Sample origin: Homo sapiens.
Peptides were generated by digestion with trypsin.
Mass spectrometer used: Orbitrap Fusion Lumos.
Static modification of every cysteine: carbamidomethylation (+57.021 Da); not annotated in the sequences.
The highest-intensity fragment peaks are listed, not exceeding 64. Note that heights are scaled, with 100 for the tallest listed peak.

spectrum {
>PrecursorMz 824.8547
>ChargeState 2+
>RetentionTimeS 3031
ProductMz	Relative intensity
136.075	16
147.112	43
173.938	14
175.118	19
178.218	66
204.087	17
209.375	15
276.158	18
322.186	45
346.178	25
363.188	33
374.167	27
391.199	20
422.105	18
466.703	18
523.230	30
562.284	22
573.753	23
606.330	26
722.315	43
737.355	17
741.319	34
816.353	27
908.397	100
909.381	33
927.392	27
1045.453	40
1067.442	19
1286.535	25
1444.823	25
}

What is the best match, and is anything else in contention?
[Gln->pyro-Glu]-QYVETHWCAQSEK
ID confidence: very strong

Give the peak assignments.
* 136.075 = imm Y
* 147.112 = y1
* 276.158 = y2
* 346.178 = a3
* 363.188 = y3
* 374.167 = b3
* 523.230 = y8²⁺
* 562.284 = y5
* 573.753 = y9²⁺
* 722.315 = y6
* 741.319 = b6
* 816.353 = p-NH3²⁺
* 908.397 = y7
* 909.381 = b7-H2O
* 927.392 = b7
* 1045.453 = y8
* 1286.535 = b10

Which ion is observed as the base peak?
The ion at m/z 908.397 is y7, corresponding to the last 7 residues (WCAQSEK), charge 1+.

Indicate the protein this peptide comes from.
Importin-9 (IPO9, Q96P70), residues 83 to 95.

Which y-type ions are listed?
y1, y2, y3, y5, y6, y7, y8 and y9.

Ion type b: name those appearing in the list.
b3, b6, b7 and b10.